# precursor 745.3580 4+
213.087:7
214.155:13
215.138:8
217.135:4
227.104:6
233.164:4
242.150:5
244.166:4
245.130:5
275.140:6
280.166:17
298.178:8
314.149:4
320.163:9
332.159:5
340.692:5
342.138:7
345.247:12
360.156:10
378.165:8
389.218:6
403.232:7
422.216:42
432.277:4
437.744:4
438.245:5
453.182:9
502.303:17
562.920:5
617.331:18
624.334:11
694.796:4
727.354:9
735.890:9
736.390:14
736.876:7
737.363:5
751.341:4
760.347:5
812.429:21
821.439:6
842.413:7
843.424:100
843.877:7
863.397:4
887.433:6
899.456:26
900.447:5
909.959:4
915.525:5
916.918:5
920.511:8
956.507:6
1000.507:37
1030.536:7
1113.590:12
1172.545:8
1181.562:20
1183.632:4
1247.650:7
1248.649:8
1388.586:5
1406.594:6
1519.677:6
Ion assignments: y7 843.424, y7²⁺ 422.216, b22²⁺ 1181.562, b6 617.331, y4 502.303, int. PSL-H2O 280.166, b3 320.163, b22-H2O²⁺ 1172.545, int. PSL 298.178, y3 403.232, y8 956.507, int. FPS 332.159, y16²⁺ 909.959, int. FPS-H2O 314.149
Proposed peptides: {"TAFPSLPDTDDHK(+8.01)TDNTGTLPEDVAFR(+10.01)": 0.90}
PTMs: a heavy SILAC label on K13 and a heavy SILAC label on R27 | Calculated monoisotopic mass: 2977.4060 Da | Bond coverage: 8 of 26 | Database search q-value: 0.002 | Protein match: Acyl-coenzyme A diphosphatase NUDT19 (NUDT19, A8MXV4) | Position in protein: 99-125 | Protein's organism: Homo sapiens

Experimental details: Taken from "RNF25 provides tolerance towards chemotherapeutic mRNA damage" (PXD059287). The sample was obtained from Homo sapiens. The enzyme used for digestion was trypsin. Measured on Q Exactive Plus (HCD).